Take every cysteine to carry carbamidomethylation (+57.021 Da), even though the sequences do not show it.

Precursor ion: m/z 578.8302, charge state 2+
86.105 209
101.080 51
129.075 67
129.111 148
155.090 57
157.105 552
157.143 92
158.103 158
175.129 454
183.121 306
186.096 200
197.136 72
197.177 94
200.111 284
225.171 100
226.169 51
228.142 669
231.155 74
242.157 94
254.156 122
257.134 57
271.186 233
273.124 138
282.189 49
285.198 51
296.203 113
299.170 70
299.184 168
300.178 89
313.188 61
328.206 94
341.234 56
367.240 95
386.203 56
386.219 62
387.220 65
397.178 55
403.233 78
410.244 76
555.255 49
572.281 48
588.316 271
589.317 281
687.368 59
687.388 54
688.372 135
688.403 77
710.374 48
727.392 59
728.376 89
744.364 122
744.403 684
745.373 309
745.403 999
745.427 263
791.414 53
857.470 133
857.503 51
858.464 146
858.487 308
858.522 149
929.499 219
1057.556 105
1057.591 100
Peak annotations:
403.233 y3
588.316 y5
687.388 y6
744.403 y7
857.470 y8
157.105 b2
228.142 b3
299.170 b4
273.124 y2-NH3
386.203 y3-NH3
727.392 y7-NH3
242.157 int(AIG)
313.188 int(GAAI)
129.111 R immonium
589.317 y5 13C
688.403 y6 13C
745.403 y7 13C
858.464 y8 13C
858.487 y8 13C
ID: VGAAIGVGQLDR via the M+1 peak (favoured) or VGAAIGVGQ[+0.9840]LDR (outside chance)
Neutral mass: 1155.646 Da (M+1 peak)

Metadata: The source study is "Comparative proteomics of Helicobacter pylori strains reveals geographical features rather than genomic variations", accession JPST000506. Sample details: organism: Helicobacter pylori. Proteins were subjected to digestion with trypsin.